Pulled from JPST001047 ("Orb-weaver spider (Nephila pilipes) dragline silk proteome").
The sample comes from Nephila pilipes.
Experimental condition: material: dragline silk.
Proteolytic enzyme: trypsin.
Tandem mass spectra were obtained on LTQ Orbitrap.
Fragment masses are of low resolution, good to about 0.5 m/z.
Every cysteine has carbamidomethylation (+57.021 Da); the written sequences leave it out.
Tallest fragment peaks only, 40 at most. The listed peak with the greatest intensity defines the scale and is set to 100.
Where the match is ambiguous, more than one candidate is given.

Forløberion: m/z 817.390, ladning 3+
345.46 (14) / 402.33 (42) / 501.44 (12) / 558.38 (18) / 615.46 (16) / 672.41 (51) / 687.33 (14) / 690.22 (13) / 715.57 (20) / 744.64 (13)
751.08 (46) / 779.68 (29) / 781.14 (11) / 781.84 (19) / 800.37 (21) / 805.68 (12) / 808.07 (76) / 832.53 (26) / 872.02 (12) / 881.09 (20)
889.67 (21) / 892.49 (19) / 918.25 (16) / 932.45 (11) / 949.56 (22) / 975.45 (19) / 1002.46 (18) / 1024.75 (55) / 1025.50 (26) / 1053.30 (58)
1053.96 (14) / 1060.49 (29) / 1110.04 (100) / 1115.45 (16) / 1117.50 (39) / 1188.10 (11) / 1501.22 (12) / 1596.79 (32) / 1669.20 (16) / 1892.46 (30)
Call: GYGGNAGLGGGAGAGAGAGGAGGYGGGVGLGR
Certainty: high
Modifications: none
Molecular formula: C101H156N36O36
Monoisotopic mass: 2449.1483 Da
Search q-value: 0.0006
Protein match: Minor ampullate spidroin 1B variant 2 (MiSp1B2, A0A8X6UT61)
Ion assignments: 402.33 = y4, 501.44 = y5, 558.38 = y6, 615.46 = y7, 672.41 = y8, 687.33 = b19(2+), 690.22 = b8, 751.08 = b21(2+) or y20-H2O(2+), 779.68 = b22(2+), 808.07 = b23(2+), 881.09 = y24(2+) or b24-H2O(2+), 892.49 = y10, 918.25 = b25(2+), 932.45 = b12, 949.56 = y11, 975.45 = b27(2+), 1002.46 = y12-H2O, 1024.75 = b28(2+), 1053.30 = b29(2+), 1060.49 = b14, 1110.04 = b30(2+), 1115.45 = y30(2+), 1117.50 = b15